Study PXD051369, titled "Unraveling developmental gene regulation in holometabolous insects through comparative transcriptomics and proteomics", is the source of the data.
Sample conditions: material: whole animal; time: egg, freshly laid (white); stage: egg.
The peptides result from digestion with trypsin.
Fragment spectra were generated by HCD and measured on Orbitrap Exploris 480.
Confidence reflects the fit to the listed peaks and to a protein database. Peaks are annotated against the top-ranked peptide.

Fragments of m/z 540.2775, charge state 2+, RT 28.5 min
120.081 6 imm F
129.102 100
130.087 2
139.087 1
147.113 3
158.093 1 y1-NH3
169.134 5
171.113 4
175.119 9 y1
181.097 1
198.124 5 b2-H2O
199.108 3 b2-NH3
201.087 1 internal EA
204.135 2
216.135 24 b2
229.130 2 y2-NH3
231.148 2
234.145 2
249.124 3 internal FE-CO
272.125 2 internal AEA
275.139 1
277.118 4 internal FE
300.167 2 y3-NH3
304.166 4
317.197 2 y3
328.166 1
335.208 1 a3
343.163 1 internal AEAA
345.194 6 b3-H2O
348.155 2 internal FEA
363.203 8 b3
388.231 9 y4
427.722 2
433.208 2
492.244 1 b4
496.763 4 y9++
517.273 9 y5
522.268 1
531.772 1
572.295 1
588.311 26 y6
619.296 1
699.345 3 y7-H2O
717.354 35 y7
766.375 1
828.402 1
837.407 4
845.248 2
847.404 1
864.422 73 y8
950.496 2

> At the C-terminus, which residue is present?
R, arginine.

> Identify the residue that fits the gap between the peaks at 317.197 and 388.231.
The gap comes to 71.034. The residue that fits is alanine (A), residue mass 71.037.

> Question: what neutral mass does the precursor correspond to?
(m/z − 1.00728) × 2 = 1078.540 Da.

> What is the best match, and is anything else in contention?
SKFEAEAAAR (confidence 99%)

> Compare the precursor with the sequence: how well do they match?
Theoretical m/z = 540.2776, thus error = -0.3 ppm.

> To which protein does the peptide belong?
Paramyosin (100174848, B3VTP0), residues 298 to 307.

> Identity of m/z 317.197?
m/z 317.197 corresponds to y3, i.e. the last 3 residues (AAR), charge 1+.